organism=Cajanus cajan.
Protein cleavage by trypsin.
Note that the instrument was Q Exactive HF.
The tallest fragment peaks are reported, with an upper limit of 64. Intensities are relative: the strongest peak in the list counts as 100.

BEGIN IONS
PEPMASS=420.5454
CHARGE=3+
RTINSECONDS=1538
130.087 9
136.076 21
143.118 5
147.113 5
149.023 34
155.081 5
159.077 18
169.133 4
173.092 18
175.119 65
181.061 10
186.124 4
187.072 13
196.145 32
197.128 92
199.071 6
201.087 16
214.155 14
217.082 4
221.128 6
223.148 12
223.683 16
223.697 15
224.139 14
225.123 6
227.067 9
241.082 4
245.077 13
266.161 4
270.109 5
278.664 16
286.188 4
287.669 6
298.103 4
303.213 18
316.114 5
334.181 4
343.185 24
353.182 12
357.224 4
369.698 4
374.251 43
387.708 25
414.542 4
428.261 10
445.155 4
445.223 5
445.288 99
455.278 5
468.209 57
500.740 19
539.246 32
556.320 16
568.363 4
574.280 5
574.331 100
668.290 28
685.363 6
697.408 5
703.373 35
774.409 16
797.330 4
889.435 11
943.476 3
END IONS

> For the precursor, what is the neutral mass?
1258.614 Da, where the mass equals 3 times (m/z − 1.00728).

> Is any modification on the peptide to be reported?
No, none to report.

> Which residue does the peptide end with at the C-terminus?
Arginine, R.

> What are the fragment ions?
m/z 175.119: y1 +R
m/z 303.213: y2 +K
m/z 374.251: y3 +A
m/z 445.288: y4 +A
m/z 223.148: y4^2
m/z 574.331: y5 +E
m/z 287.669: y5^2
m/z 703.373: y6 +E
m/z 774.409: y7 +A
m/z 387.708: y7^2
m/z 889.435: y8 +D
m/z 445.223: y8^2
m/z 286.188: y2-17
m/z 357.224: y3-17
m/z 428.261: y4-17
m/z 556.320: y5-18
m/z 278.664: y5-18^2
m/z 685.363: y6-18
m/z 343.185: y6-18^2
m/z 500.740: y9-18^2
m/z 224.139: b2-18
m/z 225.123: b2-17
m/z 353.182: b3-18
m/z 468.209: b4-18
m/z 539.246: b5-18
m/z 668.290: b6-18
m/z 797.330: b7-18
m/z 214.155: a2
m/z 414.542: prec-18^3
m/z 159.077: internal-DA-28
m/z 173.092: internal-AE-28
m/z 187.072: internal-DA
m/z 201.087: internal-AE
m/z 217.082: internal-ED-28
m/z 227.067: internal-ED-18
m/z 245.077: internal-ED
m/z 298.103: internal-EDA-18
m/z 316.114: internal-EDA
m/z 445.155: internal-EDAE

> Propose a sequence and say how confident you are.
QIEDAEEAAKR
Confidence: 0.99